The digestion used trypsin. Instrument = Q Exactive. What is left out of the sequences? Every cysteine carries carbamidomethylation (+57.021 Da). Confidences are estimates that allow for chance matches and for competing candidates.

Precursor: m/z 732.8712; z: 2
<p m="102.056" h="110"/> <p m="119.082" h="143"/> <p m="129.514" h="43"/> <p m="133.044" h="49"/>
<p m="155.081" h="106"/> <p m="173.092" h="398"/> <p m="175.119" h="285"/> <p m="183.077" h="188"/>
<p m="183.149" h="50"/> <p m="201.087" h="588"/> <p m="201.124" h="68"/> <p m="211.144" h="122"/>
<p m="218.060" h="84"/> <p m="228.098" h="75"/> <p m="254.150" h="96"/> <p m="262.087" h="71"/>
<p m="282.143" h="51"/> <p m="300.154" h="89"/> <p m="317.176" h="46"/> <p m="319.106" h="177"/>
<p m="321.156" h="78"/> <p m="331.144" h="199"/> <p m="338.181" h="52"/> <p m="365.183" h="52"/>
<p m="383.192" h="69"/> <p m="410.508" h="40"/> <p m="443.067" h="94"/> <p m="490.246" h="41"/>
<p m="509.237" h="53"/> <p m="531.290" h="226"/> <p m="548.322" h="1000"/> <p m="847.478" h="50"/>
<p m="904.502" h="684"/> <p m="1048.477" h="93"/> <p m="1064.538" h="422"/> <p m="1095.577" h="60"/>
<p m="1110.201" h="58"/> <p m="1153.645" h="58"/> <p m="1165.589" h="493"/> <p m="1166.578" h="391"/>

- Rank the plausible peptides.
  * EAVTCGLWPLYR - firm, 99%

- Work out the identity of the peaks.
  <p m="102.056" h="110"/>[a1] <p m="119.082" h="143"/>[none] <p m="129.514" h="43"/>[none] <p m="133.044" h="49"/>[immonium C(cam)]
<p m="155.081" h="106"/>[none] <p m="173.092" h="398"/>[a2] <p m="175.119" h="285"/>[y1] <p m="183.077" h="188"/>[b2-18]
<p m="183.149" h="50"/>[internal-PL-28] <p m="201.087" h="588"/>[b2] <p m="201.124" h="68"/>[internal-VT] <p m="211.144" h="122"/>[internal-PL]
<p m="218.060" h="84"/>[internal-CG] <p m="228.098" h="75"/>[none] <p m="254.150" h="96"/>[none] <p m="262.087" h="71"/>[internal-TC]
<p m="282.143" h="51"/>[b3-18] <p m="300.154" h="89"/>[b3] <p m="317.176" h="46"/>[none] <p m="319.106" h="177"/>[internal-TCG]
<p m="321.156" h="78"/>[y2-17] <p m="331.144" h="199"/>[internal-CGL] <p m="338.181" h="52"/>[y2] <p m="365.183" h="52"/>[none]
<p m="383.192" h="69"/>[b4-18] <p m="410.508" h="40"/>[none] <p m="443.067" h="94"/>[none] <p m="490.246" h="41"/>[none]
<p m="509.237" h="53"/>[none] <p m="531.290" h="226"/>[y4-17] <p m="548.322" h="1000"/>[y4] <p m="847.478" h="50"/>[y6]
<p m="904.502" h="684"/>[y7] <p m="1048.477" h="93"/>[none] <p m="1064.538" h="422"/>[y8] <p m="1095.577" h="60"/>[none]
<p m="1110.201" h="58"/>[none] <p m="1153.645" h="58"/>[none] <p m="1165.589" h="493"/>[y9] <p m="1166.578" h="391"/>[none]

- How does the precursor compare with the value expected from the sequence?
  Calculated m/z: 732.8688; error: +3.2 ppm.